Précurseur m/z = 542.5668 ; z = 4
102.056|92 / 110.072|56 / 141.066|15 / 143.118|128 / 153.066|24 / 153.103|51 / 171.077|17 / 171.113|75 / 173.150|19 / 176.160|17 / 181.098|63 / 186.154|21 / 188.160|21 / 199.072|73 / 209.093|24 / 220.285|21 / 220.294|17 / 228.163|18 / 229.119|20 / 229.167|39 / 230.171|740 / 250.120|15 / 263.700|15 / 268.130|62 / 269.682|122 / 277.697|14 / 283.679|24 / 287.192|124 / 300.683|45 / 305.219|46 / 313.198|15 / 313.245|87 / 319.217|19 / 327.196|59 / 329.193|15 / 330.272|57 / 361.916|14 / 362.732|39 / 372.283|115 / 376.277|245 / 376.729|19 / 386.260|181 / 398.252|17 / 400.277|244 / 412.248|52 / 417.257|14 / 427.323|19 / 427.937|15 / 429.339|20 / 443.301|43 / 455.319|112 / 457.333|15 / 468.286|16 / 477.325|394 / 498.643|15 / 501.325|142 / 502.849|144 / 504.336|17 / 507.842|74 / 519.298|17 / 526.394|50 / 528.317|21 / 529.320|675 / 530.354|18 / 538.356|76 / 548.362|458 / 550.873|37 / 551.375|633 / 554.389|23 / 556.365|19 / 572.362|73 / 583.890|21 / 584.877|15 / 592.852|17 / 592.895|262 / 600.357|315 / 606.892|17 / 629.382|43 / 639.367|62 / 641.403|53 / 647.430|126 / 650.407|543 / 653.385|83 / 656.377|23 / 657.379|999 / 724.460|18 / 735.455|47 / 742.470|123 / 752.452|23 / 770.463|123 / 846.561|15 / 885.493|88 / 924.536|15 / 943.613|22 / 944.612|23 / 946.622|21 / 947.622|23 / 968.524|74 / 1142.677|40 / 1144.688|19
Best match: (tmt)-GLEAGLDT(ph)PK(tmt)VATK(tmt)
Estimated probability: 0.99
Molecular formula: C85[13C]12H167N19[15N]3O30P | Monoisotopic mass: 2166.2270 Da | Taxon: Mus musculus | Neutral mass: 2166.238 Da | Order not shown by the fragments: none
Labelled peaks: 657.379 -> b5; 230.171 -> cleaved tag; 529.320 -> b3; 551.375 -> y6++; 650.407 -> y8-H3PO4++; 548.362 -> y3; 477.325 -> y2; 600.357 -> b4; 592.895 -> y7-H3PO4++; 376.277 -> y1; 400.277 -> b2; 502.849 -> y5++; 501.325 -> a3; 143.118 -> internal GL-CO; 647.430 -> y4; 287.192 -> b1; 770.463 -> b6; 742.470 -> a6; 372.283 -> a2; 455.319 -> internal PK(tmt); 102.056 -> Imm-E; 885.493 -> b7; 171.113 -> internal GL; 968.524 -> b8-H3PO4; 572.362 -> a4; 639.367 -> b5-H2O; 735.455 -> y10-H3PO4++; 629.382 -> a5; 752.452 -> b6-H2O; 554.389 -> internal PK(tmt)V; 229.119 -> internal LD; 429.339 -> internal K(tmt)V-CO; 427.323 -> internal PK(tmt)-CO; 530.354 -> y3-H2O; 457.333 -> internal K(tmt)V

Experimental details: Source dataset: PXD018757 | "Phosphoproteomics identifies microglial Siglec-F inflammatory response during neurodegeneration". The biological source of the sample is Mus musculus. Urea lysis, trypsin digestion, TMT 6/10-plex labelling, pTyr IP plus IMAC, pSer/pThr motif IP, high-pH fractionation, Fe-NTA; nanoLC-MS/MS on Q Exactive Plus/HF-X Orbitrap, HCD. Sample details: method: TMT labelled, phosphopeptide enrichment, LC-MS/MS. The enzyme used for digestion was trypsin. Fragment ions were generated by HCD.